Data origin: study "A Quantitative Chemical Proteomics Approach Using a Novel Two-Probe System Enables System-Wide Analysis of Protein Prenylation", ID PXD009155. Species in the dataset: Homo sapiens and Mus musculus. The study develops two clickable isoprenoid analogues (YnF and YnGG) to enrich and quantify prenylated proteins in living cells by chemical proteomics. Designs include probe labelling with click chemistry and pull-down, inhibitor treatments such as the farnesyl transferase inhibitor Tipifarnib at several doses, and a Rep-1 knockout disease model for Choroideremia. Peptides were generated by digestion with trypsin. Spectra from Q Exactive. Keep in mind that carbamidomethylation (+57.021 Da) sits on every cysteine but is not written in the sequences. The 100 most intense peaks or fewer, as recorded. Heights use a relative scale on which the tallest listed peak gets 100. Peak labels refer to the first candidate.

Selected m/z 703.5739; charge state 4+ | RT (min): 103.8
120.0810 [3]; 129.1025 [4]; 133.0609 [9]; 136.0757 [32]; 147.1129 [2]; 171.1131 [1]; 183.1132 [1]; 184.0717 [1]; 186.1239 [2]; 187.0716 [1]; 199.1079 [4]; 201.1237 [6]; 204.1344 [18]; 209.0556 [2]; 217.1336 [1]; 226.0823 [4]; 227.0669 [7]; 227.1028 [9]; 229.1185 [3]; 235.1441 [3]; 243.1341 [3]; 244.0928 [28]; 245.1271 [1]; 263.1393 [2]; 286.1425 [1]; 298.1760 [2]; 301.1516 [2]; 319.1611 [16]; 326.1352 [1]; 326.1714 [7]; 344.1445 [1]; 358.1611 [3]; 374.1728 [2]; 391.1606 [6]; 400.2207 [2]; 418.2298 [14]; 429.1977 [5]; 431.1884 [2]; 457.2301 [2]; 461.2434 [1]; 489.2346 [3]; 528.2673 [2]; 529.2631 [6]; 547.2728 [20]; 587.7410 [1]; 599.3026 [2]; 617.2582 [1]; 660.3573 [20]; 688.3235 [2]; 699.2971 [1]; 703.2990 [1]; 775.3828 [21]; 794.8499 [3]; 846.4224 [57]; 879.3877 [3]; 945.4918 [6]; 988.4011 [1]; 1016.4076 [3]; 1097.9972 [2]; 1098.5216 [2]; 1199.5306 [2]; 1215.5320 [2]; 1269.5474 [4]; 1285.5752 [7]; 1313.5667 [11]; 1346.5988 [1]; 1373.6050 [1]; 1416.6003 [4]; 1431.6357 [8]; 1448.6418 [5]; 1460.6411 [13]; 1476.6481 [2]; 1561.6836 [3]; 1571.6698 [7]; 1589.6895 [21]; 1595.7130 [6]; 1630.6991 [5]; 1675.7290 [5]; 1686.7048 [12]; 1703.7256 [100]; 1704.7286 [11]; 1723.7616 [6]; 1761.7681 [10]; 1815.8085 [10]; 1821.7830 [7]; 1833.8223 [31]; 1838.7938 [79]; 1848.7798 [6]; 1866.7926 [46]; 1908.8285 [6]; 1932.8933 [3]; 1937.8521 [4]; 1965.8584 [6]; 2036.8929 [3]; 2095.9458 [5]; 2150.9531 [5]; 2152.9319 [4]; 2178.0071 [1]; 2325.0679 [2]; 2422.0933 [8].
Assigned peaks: none made
ID: no reliable match
Measured neutral mass: 2810.266 Da